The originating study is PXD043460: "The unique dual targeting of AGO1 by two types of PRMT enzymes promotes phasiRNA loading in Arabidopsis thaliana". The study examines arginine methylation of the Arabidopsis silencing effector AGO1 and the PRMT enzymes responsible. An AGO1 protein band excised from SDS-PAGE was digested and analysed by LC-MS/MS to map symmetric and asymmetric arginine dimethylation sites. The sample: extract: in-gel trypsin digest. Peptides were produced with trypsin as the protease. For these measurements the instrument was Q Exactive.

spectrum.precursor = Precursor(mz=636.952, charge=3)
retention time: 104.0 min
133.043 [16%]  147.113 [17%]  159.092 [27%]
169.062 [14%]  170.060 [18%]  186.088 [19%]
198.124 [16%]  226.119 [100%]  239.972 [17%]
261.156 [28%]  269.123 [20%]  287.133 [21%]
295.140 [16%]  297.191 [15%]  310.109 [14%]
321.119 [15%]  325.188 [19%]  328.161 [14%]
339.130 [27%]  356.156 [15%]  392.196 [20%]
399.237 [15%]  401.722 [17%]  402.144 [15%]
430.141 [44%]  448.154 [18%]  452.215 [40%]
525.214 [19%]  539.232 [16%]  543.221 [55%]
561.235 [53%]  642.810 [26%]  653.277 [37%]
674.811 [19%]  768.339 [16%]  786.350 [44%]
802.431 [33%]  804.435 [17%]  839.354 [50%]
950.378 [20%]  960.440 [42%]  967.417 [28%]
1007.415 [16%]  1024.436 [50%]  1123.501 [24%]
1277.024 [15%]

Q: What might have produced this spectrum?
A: EGTC[Carbamidomethyl]LPQVGQWNM[Oxidation]MNK
Assignment confidence: very likely
Competing matches: EGTC[Carbamidomethyl]LPQVGQWNMM[Oxidation]NK, long shot
Too few site-determining ions to place the modification firmly.

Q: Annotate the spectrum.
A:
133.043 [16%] [immonium C(cam)]  147.113 [17%] [y1]  159.092 [27%] [immonium W]
169.062 [14%] [b2-H2O]  170.060 [18%] [n/a]  186.088 [19%] [internal GQ]
198.124 [16%] [internal PQ-CO]  226.119 [100%] [internal PQ]  239.972 [17%] [n/a]
261.156 [28%] [y2]  269.123 [20%] [n/a]  287.133 [21%] [n/a]
295.140 [16%] [n/a]  297.191 [15%] [n/a]  310.109 [14%] [n/a]
321.119 [15%] [n/a]  325.188 [19%] [internal PQV]  328.161 [14%] [n/a]
339.130 [27%] [n/a]  356.156 [15%] [n/a]  392.196 [20%] [y3]
399.237 [15%] [n/a]  401.722 [17%] [n/a]  402.144 [15%] [n/a]
430.141 [44%] [b4-H2O]  448.154 [18%] [b4]  452.215 [40%] [n/a]
525.214 [19%] [n/a]  539.232 [16%] [y4]  543.221 [55%] [b5-H2O]
561.235 [53%] [b5]  642.810 [26%] [y11-CH4SO²⁺]  653.277 [37%] [y5]
674.811 [19%] [y11²⁺]  768.339 [16%] [b7-H2O]  786.350 [44%] [b7]
802.431 [33%] [n/a]  804.435 [17%] [n/a]  839.354 [50%] [y6]
950.378 [20%] [y7-NH3]  960.440 [42%] [y8-CH4SO]  967.417 [28%] [y7]
1007.415 [16%] [y8-NH3]  1024.436 [50%] [y8]  1123.501 [24%] [y9]
1277.024 [15%] [n/a]

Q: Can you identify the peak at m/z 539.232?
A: m/z 539.232 is y4: the last 4 residues (MMNK), charge 1+.